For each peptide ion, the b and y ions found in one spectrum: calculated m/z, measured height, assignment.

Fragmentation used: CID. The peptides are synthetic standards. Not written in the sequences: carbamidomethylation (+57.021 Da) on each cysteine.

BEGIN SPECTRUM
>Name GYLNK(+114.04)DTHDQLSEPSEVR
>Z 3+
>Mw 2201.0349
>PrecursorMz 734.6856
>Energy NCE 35
221.092:3 (b2)
274.187:13 (y2)
294.161:3 (y5++)
334.176:5 (b3)
358.682:1 (y6++)
403.230:3 (y3)
448.219:4 (b4)
453.719:1 (b7++)
458.740:2 (y8++)
490.262:4 (y4)
522.249:2 (b8++)
522.770:3 (y9++)
579.762:9 (b9++)
587.315:100 (y5)
643.792:15 (b10++)
648.813:13 (y11++)
690.357:23 (b5)
699.336:52 (y12++)
700.334:65 (b11++)
716.357:95 (y6)
743.850:3 (b12++)
756.850:25 (y13++)
803.389:82 (y7)
805.384:22 (b6)
808.371:58 (b13++)
856.897:2 (b14++)
877.919:31 (y14++)
900.413:1 (b15++)
906.432:5 (b7)
916.473:22 (y8)
934.940:34 (y15++)
964.935:17 (b16++)
991.482:15 (y16++)
1014.469:4 (b17++)
1043.490:3 (b8)
1044.532:8 (y9)
1158.517:3 (b9)
1159.559:6 (y10)
1286.576:2 (b10)
1615.735:1 (b13)
END SPECTRUM

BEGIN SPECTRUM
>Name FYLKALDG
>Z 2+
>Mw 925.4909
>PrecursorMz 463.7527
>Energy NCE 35
191.066:5 (y2)
311.139:39 (b2)
312.181:7 (b5++)
375.187:1 (y4)
390.219:1 (y7++)
424.223:6 (b3)
426.237:26 (b7++)
503.282:14 (y5)
616.366:100 (y6)
736.439:11 (b6)
779.430:5 (y7)
851.466:2 (b7)
END SPECTRUM

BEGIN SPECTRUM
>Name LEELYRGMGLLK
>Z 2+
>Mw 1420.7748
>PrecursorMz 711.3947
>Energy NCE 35
243.134:14 (b2)
260.197:15 (y2)
372.177:11 (b3)
373.281:4 (y3)
430.302:14 (y4)
431.227:2 (b7++)
469.268:2 (y8++)
485.261:3 (b4)
525.810:29 (y9++)
561.343:5 (y5)
581.800:20 (b10++)
590.331:100 (y10++)
618.364:29 (y6)
638.342:5 (b11++)
648.324:4 (b5)
654.853:18 (y11++)
774.465:19 (y7)
804.425:17 (b6)
861.446:4 (b7)
937.529:29 (y8)
992.487:33 (b8)
1049.508:25 (b9)
1050.613:23 (y9)
1162.593:98 (b10)
1179.655:29 (y10)
1275.677:98 (b11)
END SPECTRUM

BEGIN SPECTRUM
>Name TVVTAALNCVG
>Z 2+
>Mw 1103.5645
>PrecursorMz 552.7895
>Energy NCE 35
201.123:7 (b2)
300.192:11 (b3)
335.138:7 (y3)
401.239:6 (b4)
449.181:63 (y4)
472.277:12 (b5)
543.314:100 (b6)
562.265:33 (y5)
633.302:23 (y6)
656.398:65 (b7)
704.340:7 (y7)
770.441:6 (b8)
805.387:26 (y8)
904.456:2 (y9)
930.471:12 (b9)
END SPECTRUM

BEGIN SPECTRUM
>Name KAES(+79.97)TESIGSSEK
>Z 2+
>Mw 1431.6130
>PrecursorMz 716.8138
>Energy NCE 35
276.155:3 (y2)
329.182:10 (b3)
363.187:13 (y3)
418.703:1 (y8++)
450.219:10 (y4)
469.227:1 (y9++)
492.208:1 (b9++)
496.180:2 (b4)
507.241:67 (y5)
535.724:5 (b10++)
552.726:7 (y10++)
579.240:5 (b11++)
597.228:2 (b5)
617.248:4 (y11++)
620.325:18 (y6)
643.761:2 (b12++)
652.766:7 (y12++)
707.357:100 (y7)
726.271:6 (b6)
813.303:5 (b7)
836.400:14 (y8)
926.387:18 (b8)
937.447:41 (y9)
983.408:5 (b9)
1070.440:5 (b10)
1104.446:18 (y10)
1157.472:2 (b11)
1233.488:6 (y11)
1286.515:5 (b12)
1304.525:17 (y12)
END SPECTRUM

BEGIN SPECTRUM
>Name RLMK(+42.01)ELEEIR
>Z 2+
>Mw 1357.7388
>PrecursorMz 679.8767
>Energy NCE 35
288.203:53 (y2)
401.233:2 (b3)
417.246:12 (y3)
536.279:2 (b8++)
546.288:2 (y4)
571.338:4 (b4)
659.372:18 (y5)
700.381:18 (b5)
788.415:3 (y6)
813.465:8 (b6)
942.508:29 (b7)
958.520:4 (y7)
1071.550:100 (b8)
1089.561:6 (y8)
1184.634:15 (b9)
1202.645:9 (y9)
END SPECTRUM